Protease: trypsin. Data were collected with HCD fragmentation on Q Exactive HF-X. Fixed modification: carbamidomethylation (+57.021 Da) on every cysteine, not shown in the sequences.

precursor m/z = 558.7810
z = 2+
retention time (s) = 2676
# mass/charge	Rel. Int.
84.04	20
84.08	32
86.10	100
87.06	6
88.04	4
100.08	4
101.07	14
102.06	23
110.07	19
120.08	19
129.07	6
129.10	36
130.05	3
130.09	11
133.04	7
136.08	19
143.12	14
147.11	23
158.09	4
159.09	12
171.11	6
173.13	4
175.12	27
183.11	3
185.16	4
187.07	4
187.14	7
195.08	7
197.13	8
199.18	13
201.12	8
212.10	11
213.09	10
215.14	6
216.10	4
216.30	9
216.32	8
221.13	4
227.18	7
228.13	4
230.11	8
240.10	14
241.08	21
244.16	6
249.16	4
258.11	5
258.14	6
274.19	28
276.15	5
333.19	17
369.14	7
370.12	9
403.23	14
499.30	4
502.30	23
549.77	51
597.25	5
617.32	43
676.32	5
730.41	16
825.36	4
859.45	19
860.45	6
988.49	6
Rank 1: QEEIDVEVR - 99%
PTMs: none
Molecular formula: C46H77N13O19
Precursor neutral mass: 1115.547 Da
Stretches of unproven order: none
Annotation:
175.12 → y1
274.19 → y2
403.23 → y3
502.30 → y4
617.32 → y5
730.41 → y6
859.45 → y7
988.49 → y8
258.11 → b2
158.09 → y1-NH3
240.10 → b2-H2O
241.08 → b2-NH3
369.14 → b3-H2O
370.12 → b3-NH3
597.25 → b5-H2O
825.36 → b7-H2O
101.07 → a1
230.11 → a2
549.77 → parent-H2O++
84.04 → imm. E-H2O
86.10 → imm. L/I
88.04 → imm. D
102.06 → imm. E